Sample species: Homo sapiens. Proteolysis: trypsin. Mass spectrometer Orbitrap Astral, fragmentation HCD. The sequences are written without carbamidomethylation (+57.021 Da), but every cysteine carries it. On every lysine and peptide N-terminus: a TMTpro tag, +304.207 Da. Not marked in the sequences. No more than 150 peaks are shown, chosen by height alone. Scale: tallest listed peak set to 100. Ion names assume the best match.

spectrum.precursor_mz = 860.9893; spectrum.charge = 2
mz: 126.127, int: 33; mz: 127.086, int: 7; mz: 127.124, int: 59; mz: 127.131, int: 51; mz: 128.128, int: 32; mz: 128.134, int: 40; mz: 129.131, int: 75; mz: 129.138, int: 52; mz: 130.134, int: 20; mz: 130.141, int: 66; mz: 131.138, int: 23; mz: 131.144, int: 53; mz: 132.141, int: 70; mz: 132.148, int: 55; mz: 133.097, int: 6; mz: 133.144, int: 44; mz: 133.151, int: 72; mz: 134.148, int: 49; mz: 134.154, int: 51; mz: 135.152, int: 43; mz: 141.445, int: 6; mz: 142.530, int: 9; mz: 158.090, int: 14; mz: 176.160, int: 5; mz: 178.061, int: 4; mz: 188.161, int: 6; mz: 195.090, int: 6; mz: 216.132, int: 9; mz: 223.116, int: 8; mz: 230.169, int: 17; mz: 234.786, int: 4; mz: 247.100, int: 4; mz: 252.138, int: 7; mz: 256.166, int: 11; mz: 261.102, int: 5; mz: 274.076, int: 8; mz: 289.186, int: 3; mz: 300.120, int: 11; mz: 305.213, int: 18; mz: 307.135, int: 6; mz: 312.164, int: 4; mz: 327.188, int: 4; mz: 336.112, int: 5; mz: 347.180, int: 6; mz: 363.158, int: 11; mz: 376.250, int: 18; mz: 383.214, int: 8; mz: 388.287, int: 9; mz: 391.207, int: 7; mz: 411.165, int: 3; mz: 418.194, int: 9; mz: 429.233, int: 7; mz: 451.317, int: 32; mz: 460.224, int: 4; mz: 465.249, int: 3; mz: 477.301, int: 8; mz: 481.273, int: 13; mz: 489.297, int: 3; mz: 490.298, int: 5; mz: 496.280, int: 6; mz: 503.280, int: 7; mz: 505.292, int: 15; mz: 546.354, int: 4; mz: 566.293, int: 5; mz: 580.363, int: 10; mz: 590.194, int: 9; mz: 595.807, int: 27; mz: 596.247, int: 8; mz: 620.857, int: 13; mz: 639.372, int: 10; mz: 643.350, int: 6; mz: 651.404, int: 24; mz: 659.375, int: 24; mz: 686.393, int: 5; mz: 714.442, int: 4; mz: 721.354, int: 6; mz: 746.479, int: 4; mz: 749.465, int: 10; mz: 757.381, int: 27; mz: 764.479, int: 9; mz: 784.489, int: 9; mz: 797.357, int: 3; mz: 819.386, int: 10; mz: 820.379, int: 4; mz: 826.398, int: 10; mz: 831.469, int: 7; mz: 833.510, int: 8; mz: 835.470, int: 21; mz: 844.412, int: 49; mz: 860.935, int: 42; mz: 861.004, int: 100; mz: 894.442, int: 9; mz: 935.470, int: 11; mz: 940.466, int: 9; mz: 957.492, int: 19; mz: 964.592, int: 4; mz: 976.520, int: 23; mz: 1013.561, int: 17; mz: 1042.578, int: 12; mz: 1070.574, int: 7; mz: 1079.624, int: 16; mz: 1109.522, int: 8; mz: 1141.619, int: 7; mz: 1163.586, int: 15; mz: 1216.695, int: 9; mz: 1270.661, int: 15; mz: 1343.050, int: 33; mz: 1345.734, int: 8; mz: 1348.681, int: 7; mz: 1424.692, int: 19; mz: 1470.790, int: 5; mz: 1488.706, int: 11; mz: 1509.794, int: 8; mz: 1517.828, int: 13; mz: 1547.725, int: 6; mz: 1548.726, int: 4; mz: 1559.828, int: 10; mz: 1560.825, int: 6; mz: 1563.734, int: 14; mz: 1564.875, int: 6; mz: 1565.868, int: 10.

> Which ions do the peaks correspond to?
m/z 451.317: y1 +K
m/z 580.363: y2 +E
m/z 651.404: y3 +A
m/z 764.479: y4 +L
m/z 964.592: y6 +SI
m/z 1079.624: y7 +D
m/z 1216.695: y8 +H
m/z 1345.734: y9 +E
m/z 376.250: b1 +A
m/z 505.292: b2 +E
m/z 757.381: b4 +HD
m/z 844.412: b5 +S
m/z 957.492: b6 +I
m/z 1070.574: b7 +L
m/z 1141.619: b8 +A
m/z 1270.661: b9 +E
m/z 746.479: y4-18
m/z 826.398: b5-18
m/z 477.301: a2
m/z 1042.578: a7
m/z 429.233: internal-DSIL
m/z 305.213: whole tag
m/z 126.127: tag reporter
m/z 127.124: tag reporter
m/z 127.131: tag reporter
m/z 128.128: tag reporter
m/z 128.134: tag reporter
m/z 129.131: tag reporter
m/z 129.138: tag reporter
m/z 130.134: tag reporter
m/z 130.141: tag reporter
m/z 131.138: tag reporter
m/z 131.144: tag reporter
m/z 132.141: tag reporter
m/z 132.148: tag reporter
m/z 133.144: tag reporter
m/z 133.151: tag reporter
m/z 134.148: tag reporter
m/z 134.154: tag reporter
m/z 135.152: tag reporter

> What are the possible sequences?
AEHDSILAEK
ID confidence: 0.99

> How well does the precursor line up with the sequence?
Computed m/z 860.9899, giving -0.7 ppm error.